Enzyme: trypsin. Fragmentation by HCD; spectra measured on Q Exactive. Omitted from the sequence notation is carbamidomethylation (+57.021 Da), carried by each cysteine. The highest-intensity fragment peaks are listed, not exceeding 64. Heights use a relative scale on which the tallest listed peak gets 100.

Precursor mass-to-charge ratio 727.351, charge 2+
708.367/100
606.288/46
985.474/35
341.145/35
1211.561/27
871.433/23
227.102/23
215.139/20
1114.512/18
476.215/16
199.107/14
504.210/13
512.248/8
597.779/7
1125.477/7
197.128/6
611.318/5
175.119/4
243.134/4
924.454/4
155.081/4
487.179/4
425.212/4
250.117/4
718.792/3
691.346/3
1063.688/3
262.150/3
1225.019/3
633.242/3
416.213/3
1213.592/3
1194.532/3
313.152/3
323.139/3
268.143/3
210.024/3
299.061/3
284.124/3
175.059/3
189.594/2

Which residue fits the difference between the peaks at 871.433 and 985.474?
A difference of 114.041 is observed; it matches asparagine (N), residue mass 114.043.

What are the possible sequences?
ELPENYPVSYSR
Confidence: 0.99

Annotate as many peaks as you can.
mz,ion
175.119,y1
262.150,y2
425.212,y3
512.248,y4
611.318,y5
708.367,y6
871.433,y7
985.474,y8
1114.512,y9
1211.561,y10
606.288,y10(2+)
243.134,b2
691.346,y6-NH3
1194.532,y10-NH3
597.779,y10-NH3(2+)
924.454,b8-H2O
215.139,a2
197.128,int. PV
199.107,int. PE-CO
227.102,int. PE
341.145,int. PEN
504.210,int. PENY

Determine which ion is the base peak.
The m/z 708.367 peak is y6, meaning the last 6 residues (PVSYSR), charge 1+.

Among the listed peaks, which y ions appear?
y1, y2, y3, y4, y5, y6, y7, y8, y9 and y10.

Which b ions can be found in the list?
b2.